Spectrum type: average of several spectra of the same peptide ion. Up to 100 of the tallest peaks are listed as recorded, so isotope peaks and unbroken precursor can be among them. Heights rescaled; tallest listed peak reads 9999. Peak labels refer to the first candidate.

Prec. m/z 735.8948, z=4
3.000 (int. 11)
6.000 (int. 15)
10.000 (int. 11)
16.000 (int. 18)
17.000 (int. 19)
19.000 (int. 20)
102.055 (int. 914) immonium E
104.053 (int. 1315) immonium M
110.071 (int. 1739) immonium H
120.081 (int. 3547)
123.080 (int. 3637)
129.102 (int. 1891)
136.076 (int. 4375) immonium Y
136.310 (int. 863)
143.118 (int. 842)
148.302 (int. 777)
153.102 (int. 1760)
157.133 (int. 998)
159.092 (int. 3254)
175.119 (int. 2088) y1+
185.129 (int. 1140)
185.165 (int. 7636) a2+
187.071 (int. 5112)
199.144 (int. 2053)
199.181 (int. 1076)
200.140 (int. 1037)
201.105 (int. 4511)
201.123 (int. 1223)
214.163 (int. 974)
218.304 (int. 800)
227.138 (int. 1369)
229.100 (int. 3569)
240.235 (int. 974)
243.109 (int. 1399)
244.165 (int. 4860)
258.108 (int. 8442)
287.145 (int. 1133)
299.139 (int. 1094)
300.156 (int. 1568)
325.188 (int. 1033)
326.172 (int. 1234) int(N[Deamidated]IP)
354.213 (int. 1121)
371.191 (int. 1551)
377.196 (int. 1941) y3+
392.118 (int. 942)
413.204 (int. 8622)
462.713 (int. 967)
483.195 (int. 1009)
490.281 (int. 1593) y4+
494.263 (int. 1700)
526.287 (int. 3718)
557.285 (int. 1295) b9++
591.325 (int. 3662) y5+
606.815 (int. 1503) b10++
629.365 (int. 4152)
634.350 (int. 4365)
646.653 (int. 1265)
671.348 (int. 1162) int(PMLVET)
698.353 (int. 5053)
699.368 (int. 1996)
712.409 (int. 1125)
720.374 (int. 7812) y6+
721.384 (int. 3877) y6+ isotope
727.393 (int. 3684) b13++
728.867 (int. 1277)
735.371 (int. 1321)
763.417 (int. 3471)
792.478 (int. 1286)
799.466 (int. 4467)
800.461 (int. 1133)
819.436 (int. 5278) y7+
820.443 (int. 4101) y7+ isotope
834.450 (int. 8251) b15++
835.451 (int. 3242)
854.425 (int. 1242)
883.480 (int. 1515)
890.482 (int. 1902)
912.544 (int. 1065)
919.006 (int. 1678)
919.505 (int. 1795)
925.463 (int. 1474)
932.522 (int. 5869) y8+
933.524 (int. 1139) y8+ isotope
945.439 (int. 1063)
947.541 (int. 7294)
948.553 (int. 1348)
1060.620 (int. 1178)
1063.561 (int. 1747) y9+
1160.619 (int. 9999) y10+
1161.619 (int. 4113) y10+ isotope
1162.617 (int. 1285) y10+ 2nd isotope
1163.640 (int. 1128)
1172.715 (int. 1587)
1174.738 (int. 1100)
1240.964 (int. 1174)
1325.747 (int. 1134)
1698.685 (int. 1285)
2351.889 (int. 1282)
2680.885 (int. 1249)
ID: IVVDKEHYEVIAGVN[Deamidated]IPMLVETLMAR
Posterior probability: 99%
Formula: C132H218N32O39S2
Share of listed intensity explained: 37%
Bond coverage: 13 of 25
Protein match: PTS system mannose-specific EIIAB component (manX, P69797)
Residues: 80-105
Species: Escherichia coli
Residues the ladder does not order: I1-E9, I11-G13, V14-N15, M24-A25

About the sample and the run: The sample derives from Escherichia coli. Fragmentation | HCD.